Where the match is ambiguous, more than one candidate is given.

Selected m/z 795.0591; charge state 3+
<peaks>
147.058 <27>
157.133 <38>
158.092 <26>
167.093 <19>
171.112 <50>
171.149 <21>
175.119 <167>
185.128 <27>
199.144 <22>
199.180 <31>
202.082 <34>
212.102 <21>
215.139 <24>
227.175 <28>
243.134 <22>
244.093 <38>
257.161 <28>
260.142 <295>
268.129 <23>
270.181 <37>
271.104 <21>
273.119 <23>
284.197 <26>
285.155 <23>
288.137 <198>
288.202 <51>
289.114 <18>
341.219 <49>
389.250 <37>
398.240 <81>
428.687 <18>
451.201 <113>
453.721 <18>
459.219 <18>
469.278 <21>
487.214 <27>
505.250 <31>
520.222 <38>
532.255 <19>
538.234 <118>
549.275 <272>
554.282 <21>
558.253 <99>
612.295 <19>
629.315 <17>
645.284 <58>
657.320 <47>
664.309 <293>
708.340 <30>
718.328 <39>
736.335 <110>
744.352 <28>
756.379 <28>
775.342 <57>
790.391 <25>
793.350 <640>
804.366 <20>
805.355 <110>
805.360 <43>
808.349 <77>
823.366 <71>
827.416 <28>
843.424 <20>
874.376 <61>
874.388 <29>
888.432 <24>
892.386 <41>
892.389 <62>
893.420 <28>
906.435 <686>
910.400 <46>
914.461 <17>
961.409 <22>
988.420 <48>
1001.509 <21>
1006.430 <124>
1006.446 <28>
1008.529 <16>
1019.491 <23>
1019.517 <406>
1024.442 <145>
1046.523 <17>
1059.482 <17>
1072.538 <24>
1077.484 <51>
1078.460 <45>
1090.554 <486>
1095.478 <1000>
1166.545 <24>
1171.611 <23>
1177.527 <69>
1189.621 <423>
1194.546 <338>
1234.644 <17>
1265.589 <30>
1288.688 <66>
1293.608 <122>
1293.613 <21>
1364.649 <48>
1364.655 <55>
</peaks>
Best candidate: (carb)-MLYSPTSSNAVVAILEDC(cam)TIR
How sure: more likely than not
Measured neutral mass: 2382.155 Da
Peak identities: 175.119 y(1), 288.202 y(2), 389.250 y(3), 664.309 y(5), 793.350 y(6), 906.435 y(7), 453.721 y(7)++, 1019.517 y(8), 1090.554 y(9), 1189.621 y(10), 1288.688 y(11), 288.137 b(2), 451.201 b(3), 538.234 b(4), 736.335 b(6), 823.366 b(7), 910.400 b(8), 1024.442 b(9), 1095.478 b(10), 1194.546 b(11), 1293.613 b(12), 1364.649 b(13), 158.092 y(1)-NH3, 532.255 y(4)-NH3, 775.342 y(6)-H2O, 888.432 y(7)-H2O, 1001.509 y(8)-H2O, 1072.538 y(9)-H2O, 1171.611 y(10)-H2O, 914.461 y(17)-H2O++, 520.222 b(4)-H2O, 718.328 b(6)-H2O, 805.355 b(7)-H2O, 892.386 b(8)-H2O, 1006.430 b(9)-H2O, 1078.460 b(10)-NH3, 1177.527 b(11)-NH3, 147.058 a(1), 260.142 a(2), 708.340 a(6), 1166.545 a(11), 157.133 int AI-CO, 171.112 int AV, 171.149 int VV-CO, 185.128 int AI, 199.144 int VV, 199.180 int IL-CO, 202.082 int SN, 215.139 int TI, 227.175 int IL, 243.134 int LE, 270.181 int AVV, 271.104 int SSN-H2O, 273.119 int SNA, 284.197 int VAI, 285.155 int NAV, 289.114 int SSN, 341.219 int AVVA, 487.214 int PTSSN, 558.253 int PTSSNA

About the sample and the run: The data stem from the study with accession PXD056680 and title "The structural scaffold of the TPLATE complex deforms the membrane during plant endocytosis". This one is from Arabidopsis thaliana. The peptides come from proteins digested with trypsin. Fragmentation was carried out by HCD.